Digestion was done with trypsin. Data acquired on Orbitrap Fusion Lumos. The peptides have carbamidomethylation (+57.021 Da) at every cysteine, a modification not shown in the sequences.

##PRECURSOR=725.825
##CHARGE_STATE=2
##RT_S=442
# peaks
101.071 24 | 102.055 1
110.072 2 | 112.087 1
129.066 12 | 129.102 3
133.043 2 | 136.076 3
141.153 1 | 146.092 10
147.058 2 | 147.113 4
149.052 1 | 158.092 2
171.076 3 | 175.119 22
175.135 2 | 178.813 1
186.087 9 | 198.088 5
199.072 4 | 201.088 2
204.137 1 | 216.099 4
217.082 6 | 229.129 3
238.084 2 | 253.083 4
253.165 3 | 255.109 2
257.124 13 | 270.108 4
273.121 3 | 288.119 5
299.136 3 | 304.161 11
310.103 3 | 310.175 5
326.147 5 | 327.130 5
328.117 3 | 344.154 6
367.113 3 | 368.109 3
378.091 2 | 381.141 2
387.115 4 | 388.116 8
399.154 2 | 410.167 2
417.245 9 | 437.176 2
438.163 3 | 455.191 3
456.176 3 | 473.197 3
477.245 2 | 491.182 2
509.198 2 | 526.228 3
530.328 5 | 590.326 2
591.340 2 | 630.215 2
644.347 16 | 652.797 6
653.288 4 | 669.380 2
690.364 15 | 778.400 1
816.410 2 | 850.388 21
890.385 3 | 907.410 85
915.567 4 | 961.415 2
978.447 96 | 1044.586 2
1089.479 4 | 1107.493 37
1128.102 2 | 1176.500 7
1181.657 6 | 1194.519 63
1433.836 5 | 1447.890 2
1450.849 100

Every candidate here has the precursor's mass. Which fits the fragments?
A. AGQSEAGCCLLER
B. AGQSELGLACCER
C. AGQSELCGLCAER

AGQSEAGCCLLER, labeled A. b and y ion matches: 14 for A, 9 for B and 9 for C.

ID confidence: near certain
Annotated peaks:
a2	101.071
Imm-E	102.055
Imm-R-NH3	112.087
b2	129.066
Imm-C(cam)	133.043
y1-NH3	158.092
y1	175.119
int. GQ	186.087
int. QS-H2O	198.088
int. SE-H2O	199.072
int. EA	201.088
int. QS	216.099
int. SE	217.082
a3	229.129
int. GQS-H2O	255.109
b3	257.124
int. SEA-H2O	270.108
int. GQS	273.121
int. SEA	288.119
y2	304.161
b4-H2O	326.147
b4-NH3	327.130
b4	344.154
int. GCC	378.091
y3	417.245
b5-H2O	455.191
b5-NH3	456.176
b5	473.197
b6-H2O	526.228
y4	530.328
y5	690.364
y6	850.388
y7-NH3	890.385
y7	907.410
y8-NH3	961.415
y8	978.447
y9-H2O	1089.479
y9	1107.493
y10	1194.519